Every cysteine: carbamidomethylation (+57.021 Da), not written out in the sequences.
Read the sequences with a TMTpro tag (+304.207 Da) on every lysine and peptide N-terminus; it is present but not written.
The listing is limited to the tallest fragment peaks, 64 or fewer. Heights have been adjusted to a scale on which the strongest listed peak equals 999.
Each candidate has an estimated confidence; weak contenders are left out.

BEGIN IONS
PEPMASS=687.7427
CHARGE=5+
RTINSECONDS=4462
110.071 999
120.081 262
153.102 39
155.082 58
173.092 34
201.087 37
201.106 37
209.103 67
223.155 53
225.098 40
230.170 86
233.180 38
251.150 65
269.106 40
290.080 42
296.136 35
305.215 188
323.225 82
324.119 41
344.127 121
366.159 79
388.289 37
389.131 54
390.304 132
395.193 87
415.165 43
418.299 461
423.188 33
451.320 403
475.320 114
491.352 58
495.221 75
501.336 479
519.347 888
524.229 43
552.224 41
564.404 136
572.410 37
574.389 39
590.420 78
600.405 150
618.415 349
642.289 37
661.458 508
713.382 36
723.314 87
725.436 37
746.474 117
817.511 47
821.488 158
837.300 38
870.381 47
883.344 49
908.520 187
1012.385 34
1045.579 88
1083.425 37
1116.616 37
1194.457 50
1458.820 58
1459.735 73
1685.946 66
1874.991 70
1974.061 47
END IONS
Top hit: LTVQAECPMHLEDFPMDAHSCPLK, 0.99
Mods: only the fixed ones | Theoretical neutral mass: 3433.6788 Da | Precursor mass error: -0.5 ppm | Matched intensity: 83% | Backbone bonds with an ion: 13 of 23 | Species: Rattus norvegicus | Order not shown by the fragments: E6-F14, P15-D17
Ion assignments: immonium H 110.07 | immonium F 120.08 | int(AE-CO) 173.09 | int(AE) 201.09 | int(AH) 209.10 | int(HL-CO) 223.16 | int(HS) 225.10 | int(HL) 251.15 | int(MH) 269.11 | int(EC) 290.08 | int(AHS) 296.14 | tag ion 305.22 | int(PMD) 344.13 | int(PMH) 366.16 | int(CPM) 389.13 | a1 390.30 | int(PMDA) 415.17 | b1 418.30 | y1 451.32 | a2 491.35 | int(HLED) 495.22 | b2-H2O 501.34 | b2 519.35 | int(PMDAH) 552.22 | y2 564.40 | a3 590.42 | b3-H2O 600.41 | b3 618.42 | y3 661.46 | int(PMHLED) 723.31 | b4 746.47 | b5 817.51 | y4 821.49 | y5 908.52 | y6 1045.58 | y7 1116.62 | y10 1459.74

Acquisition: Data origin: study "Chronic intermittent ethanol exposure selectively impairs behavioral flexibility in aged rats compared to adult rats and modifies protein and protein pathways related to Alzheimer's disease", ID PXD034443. This sample is of Rattus norvegicus origin. Sample conditions: material: hippocampus; time: young adult (8 weeks old at start); tmt mix: ethanol gavage and water gavage rats; fraction: 23. Protease for the digest: trypsin. Acquisition was done on Q Exactive HF.